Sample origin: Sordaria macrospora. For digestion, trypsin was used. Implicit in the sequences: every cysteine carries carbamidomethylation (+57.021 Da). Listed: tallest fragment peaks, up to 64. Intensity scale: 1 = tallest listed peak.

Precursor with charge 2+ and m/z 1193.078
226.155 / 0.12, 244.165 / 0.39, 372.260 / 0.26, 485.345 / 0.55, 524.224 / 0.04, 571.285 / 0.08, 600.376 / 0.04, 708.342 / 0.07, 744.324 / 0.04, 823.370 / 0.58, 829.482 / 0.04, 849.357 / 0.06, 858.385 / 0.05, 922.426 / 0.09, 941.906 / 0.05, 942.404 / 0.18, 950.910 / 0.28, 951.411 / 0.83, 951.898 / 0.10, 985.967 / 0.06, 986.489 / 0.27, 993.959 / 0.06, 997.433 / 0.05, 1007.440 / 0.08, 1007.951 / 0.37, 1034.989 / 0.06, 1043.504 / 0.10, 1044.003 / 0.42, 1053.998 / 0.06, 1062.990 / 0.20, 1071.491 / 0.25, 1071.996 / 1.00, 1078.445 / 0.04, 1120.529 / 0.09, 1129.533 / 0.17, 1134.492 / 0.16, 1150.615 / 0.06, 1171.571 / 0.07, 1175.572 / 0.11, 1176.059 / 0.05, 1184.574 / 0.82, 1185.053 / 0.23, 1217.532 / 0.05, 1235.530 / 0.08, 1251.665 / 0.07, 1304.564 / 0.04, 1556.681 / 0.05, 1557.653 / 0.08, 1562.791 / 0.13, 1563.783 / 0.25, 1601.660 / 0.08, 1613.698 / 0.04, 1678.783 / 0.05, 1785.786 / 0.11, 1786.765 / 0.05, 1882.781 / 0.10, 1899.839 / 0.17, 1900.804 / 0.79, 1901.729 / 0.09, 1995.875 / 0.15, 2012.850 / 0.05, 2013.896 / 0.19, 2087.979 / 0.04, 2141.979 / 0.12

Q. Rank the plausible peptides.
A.
1) ALDDRHDSSHTSSFGTADIKPK | 99%

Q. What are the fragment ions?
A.
  244.165 y2
  372.260 y3
  485.345 y4
  600.376 y5
  829.482 y8
  1150.615 y11
  1251.665 y12
  1562.791 y15
  1043.504 y19++
  571.285 b5
  708.342 b6
  823.370 b7
  997.433 b9
  1134.492 b10
  1235.530 b11
  1556.681 b14
  1613.698 b15
  1785.786 b17
  1900.804 b18
  950.910 b18++
  2013.896 b19
  1007.440 b19++
  2141.979 b20
  1071.491 b20++
  226.155 y2-H2O
  1034.989 y19-NH3++
  1217.532 b11-H2O
  1304.564 b12-H2O
  849.357 b16-NH3++
  1882.781 b18-H2O
  941.906 b18-H2O++
  942.404 b18-NH3++
  1995.875 b19-H2O
  1062.990 b20-NH3++
  1184.574 parent-NH3++
  524.224 DDRH internal

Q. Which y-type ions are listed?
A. y2, y3, y4, y5, y8, y11, y12, y15 and y19.

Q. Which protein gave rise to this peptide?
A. Uncharacterized protein (SMACR_05340, A0A8S8ZSR6), residues 177 to 198.